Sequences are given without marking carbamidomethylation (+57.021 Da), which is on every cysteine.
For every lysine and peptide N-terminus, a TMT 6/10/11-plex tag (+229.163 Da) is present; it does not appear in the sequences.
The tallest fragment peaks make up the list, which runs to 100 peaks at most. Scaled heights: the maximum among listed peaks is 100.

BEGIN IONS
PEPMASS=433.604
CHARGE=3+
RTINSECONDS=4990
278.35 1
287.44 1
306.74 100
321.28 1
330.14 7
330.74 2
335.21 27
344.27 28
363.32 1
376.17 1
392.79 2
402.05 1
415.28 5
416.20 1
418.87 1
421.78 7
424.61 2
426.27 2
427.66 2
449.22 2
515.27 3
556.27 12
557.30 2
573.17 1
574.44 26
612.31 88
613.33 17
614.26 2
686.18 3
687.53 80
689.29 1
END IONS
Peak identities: y4 = 515.27, y5 = 612.31, y5^2 = 306.74, b4 = 574.44, b5 = 687.53, b5^2 = 344.27, b6^2 = 392.79, b4-H2O = 556.27, b5-H2O^2 = 335.21, b4-H2O+i = 557.30, y5+i = 613.33
Likeliest peptide: GISSIPINLR - 99%
Modifications: only the fixed ones; Chemical formula: C55[13C]4H104N15[15N]O16; Bond coverage: 3 of 9; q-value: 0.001; Measured neutral mass: 1297.790 Da

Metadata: Organisms in this study: Homo sapiens and Mus musculus. Experimental condition: material: hippocampus; tmt channels: Ubqln2 knockout and wild type littermates mixed; method: TMT10-plex SPS-MS3, Orbitrap Fusion; fraction: 1. Protein cleavage by trypsin. The spectra were recorded with CID fragmentation. The fragment scans are low resolution (about ±0.5 m/z).